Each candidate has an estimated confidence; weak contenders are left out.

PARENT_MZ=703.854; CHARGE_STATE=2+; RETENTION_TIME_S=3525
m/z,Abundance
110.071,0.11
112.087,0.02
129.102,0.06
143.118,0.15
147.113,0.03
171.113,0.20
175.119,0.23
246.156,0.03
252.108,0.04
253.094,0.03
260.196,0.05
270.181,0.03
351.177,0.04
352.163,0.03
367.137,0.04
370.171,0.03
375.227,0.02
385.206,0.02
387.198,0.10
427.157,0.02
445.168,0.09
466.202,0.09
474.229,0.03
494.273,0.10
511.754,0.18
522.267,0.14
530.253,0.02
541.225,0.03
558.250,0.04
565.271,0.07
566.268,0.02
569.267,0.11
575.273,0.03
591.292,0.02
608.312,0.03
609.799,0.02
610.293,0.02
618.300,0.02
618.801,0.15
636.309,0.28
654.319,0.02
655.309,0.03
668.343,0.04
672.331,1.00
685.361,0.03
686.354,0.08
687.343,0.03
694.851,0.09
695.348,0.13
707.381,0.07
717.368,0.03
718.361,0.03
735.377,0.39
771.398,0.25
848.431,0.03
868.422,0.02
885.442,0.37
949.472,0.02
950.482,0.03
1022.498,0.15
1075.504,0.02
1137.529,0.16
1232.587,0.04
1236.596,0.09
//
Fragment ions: 175.119: y1 +R, 387.198: y3 +PD, 474.229: y4 +S, 575.273: y5 +T, 672.331: y6 +P, 771.398: y7 +V, 885.442: y8 +N, 1022.498: y9 +H, 511.754: y9++, 1137.529: y10 +D, 569.267: y10++, 1236.596: y11 +V, 618.801: y11++, 171.113: b2 +AV, 270.181: b3 +V, 385.206: b4 +D, 522.267: b5 +H, 636.309: b6 +N, 735.377: b7 +V, 1232.587: b12, 370.171: y3-NH3, 558.250: y5-NH3, 654.319: y6-H2O, 655.309: y6-NH3, 868.422: y8-NH3, 609.799: y11-H2O++, 610.293: y11-NH3++, 618.300: b6-H2O, 717.368: b7-H2O, 143.118: a2, 494.273: a5, 608.312: a6, 707.381: a7, 694.851: p-H2O++, 252.108: internal HN, 253.094: internal DH, 351.177: internal HNV, 352.163: internal VDH, 367.137: internal DHN, 466.202: internal VDHN, 110.071: imm(H), 112.087: imm(R-NH3), 695.348: p-H2O++ isotope
Putative peptide: AVVDHNVPTSPDR
Estimated probability: 99%
Modifications: none; Monoisotopic mass: 1405.6950 Da; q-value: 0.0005; Residues the ladder does not order: A1-V2, P11-D12

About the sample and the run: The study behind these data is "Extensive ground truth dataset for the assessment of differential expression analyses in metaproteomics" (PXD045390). Protease for the digest: trypsin. Mass spectrometer: Orbitrap Exploris 480. Fragmentation method: HCD.